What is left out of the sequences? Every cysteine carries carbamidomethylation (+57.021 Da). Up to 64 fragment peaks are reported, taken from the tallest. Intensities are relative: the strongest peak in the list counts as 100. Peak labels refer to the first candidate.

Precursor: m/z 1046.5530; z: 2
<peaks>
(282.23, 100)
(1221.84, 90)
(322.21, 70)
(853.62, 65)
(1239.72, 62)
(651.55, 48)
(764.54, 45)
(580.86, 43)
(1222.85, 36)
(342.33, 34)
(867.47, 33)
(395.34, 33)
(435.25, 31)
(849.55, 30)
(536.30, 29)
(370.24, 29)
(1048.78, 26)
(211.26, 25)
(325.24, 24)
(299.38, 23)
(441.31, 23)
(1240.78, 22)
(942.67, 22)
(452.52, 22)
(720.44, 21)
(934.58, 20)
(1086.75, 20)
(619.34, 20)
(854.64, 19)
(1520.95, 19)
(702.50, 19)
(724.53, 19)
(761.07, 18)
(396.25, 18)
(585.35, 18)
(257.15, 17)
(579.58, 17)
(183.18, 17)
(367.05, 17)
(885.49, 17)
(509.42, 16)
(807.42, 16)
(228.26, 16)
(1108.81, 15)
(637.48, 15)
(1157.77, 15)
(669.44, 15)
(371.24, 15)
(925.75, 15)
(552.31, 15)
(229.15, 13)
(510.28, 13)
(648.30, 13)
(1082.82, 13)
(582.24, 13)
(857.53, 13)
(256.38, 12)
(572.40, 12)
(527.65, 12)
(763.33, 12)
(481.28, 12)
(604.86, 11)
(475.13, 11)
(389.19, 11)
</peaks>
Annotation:
* 322.21 = b(3)
* 853.62 = y(10)
* 1239.72 = b(12)
* 867.47 = b(8)-H2O
* 435.25 = b(4)
* 536.30 = b(5)
* 441.31 = y(6)-H2O
* 1240.78 = b(12) 13C
* 720.44 = b(7)-H2O
* 619.34 = b(6)-H2O
* 854.64 = y(10) 13C
* 1520.95 = b(15)
* 885.49 = b(8)
* 637.48 = b(6)
* 857.53 = a(8)
* 572.40 = y(7)
Peptide call: SAYLTTTM(+15.99)GPSIPLALGGAALA
Conf.: probable
Modified residues: oxidation on M8 | Formula: C93H154N22O30S | Theoretical neutral mass: 2091.0922 Da | Mass error: -0.4 ppm | Matched intensity: 30% | Bond coverage: 7 of 21 | Source protein: Large ribosomal subunit protein uL1 (rplA, Q9RSS8) | Protein positions: 212-233 | Protein's organism: Deinococcus radiodurans

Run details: Proteins were proteolysed with trypsin. Precursor fragmentation: HCD. MS2 resolution: low (0.5 m/z tolerance).